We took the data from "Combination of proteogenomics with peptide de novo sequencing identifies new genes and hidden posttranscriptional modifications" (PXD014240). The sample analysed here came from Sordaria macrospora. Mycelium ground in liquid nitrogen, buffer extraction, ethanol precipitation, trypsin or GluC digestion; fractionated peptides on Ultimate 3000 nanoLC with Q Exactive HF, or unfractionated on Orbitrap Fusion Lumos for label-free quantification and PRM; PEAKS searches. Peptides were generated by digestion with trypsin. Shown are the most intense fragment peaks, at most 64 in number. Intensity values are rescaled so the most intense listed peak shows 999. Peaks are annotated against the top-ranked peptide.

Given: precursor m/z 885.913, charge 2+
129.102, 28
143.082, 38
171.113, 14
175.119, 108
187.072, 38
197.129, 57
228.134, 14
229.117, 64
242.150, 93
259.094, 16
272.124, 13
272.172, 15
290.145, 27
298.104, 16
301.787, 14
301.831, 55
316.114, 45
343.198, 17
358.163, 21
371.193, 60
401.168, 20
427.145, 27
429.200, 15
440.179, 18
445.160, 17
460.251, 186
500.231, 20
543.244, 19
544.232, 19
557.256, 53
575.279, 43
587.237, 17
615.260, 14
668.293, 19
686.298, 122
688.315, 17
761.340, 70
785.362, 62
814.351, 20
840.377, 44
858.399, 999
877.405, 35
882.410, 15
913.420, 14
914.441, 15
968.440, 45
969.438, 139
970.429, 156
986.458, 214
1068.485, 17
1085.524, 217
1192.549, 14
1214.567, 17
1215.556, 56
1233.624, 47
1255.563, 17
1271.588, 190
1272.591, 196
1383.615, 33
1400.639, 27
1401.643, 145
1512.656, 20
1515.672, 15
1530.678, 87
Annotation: 858.399 y8, 1085.524 y10, 986.458 y9, 1272.591 y12 isotope, 1271.588 y12, 460.251 y4, 686.298 b7, 175.119 y1, 242.150 b3, 761.340 y7, 229.117 internal VE, 785.362 b8, 371.193 b4, 557.256 b6, 968.440 y9-H2O, 316.114 internal EEG, 840.377 y8-H2O, 575.279 y5, 187.072 internal EG, 143.082 b2, 877.405 parent-NH3++, 1383.615 y13-NH3, 1400.639 y13, 290.145 y2, 358.163 internal VEE, 500.231 b5, 1512.656 y14-NH3, 401.168 internal DGLD, 668.293 b7-H2O, 1214.567 y11, 1068.485 y10-NH3, 343.198 a4, 445.160 internal EEGE, 259.094 internal EE, 298.104 internal EEG-H2O, 429.200 internal AVEE, 913.420 b9, 171.113 internal AV, 228.134 internal VQ
Peptide call: AAVEEGEVQPGEDGLDR
Match probability: 0.99
Modified residues: none
Chemical formula: C72H115N21O31
Theoretical neutral mass: 1769.8068 Da
Bond coverage: 13 of 16
Order not fixed by the main ion series: G11-E12, G14-L15